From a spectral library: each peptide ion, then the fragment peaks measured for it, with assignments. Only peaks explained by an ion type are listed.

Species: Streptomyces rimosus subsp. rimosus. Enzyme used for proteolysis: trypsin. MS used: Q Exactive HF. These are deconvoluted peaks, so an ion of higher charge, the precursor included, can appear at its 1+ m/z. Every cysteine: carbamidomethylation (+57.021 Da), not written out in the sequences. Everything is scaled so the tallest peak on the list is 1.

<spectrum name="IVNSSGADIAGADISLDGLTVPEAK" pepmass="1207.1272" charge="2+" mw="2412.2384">
<mz_array>185.166 213.160 218.150 227.103 298.140 327.202 444.247 543.318 644.366 726.344 744.352 814.467 857.435 929.496 1042.584 1129.608 1242.692 1357.718 1428.754 1485.781 1556.817 1669.889 1784.928 1912.997</mz_array>
<intensity_array>0.05 0.08 0.19 0.04 0.10 0.08 1.00 0.10 0.13 0.05 0.18 0.13 0.06 0.11 0.05 0.16 0.08 0.06 0.05 0.33 0.38 0.06 0.05 0.05</intensity_array>
<ann>"a2" "b2" "y2" "internal PE" "internal PEA" "b3" "y4" "y5" "y6" "b8-H2O" "b8" "y8" "b9" "y9" "y10" "y11" "y12" "y13" "y14" "y15" "y16" "y17" "y18" "y20"</ann>
</spectrum>
Confidence: almost certain, 99%

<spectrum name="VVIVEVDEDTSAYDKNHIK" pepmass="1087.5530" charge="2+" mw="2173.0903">
<mz_array>171.150 185.166 199.145 213.160 229.119 260.196 312.229 328.188 342.203 383.301 397.257 411.297 441.272 511.298 512.347 540.341 917.485 1075.559 1176.603 1291.632 1420.675 1518.686 1535.702 1617.743 1634.773 1763.813 1862.881 1914.914</mz_array>
<intensity_array>0.25 0.12 0.84 0.17 0.17 0.07 1.00 0.16 0.21 0.08 0.10 0.27 0.28 0.09 0.08 0.38 0.15 0.22 0.36 0.14 0.37 0.15 0.92 0.18 0.65 0.65 0.63 0.15</intensity_array>
<ann>"a2" "internal VI-CO" "b2" "internal VI" "internal VE" "y2" "b3" "internal VEV" "internal IVE" "a4" "y3" "b4" "internal VIVE" "y4" "a5" "b5" "y7" "y9" "y10" "y11" "b13" "y13-NH3" "b14" "y14-NH3" "y14" "y15" "y16" "b17"</ann>
</spectrum>
Confidence: almost certain, 99%

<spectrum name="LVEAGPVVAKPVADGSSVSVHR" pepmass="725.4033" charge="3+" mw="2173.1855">
<mz_array>169.134 175.119 185.165 197.129 200.140 213.160 229.118 254.150 296.195 325.186 342.202 367.234 396.264 498.279 684.376 828.434 943.463 1014.502 1210.620 1338.718 1409.754 1508.826 1704.943 1761.963 1833.005 1945.030 1962.046</mz_array>
<intensity_array>0.08 0.09 0.38 0.07 0.04 0.22 0.04 0.05 0.09 0.05 0.10 0.04 0.04 0.07 0.04 0.18 0.06 0.09 1.00 0.16 0.20 0.10 0.16 0.21 0.18 0.05 0.30</intensity_array>
<ann>"internal PV-CO" "y1" "a2" "internal PV" "internal AK" "b2" "internal VE" "internal GPV" "internal PVV" "internal AGPV" "b3" "internal PVVA" "internal VAKP" "y4" "y6" "y8" "y9" "y10" "y12" "y13" "y14" "y15" "y17" "y18" "y19" "y20-NH3" "y20"</ann>
</spectrum>
Confidence: almost certain, 99%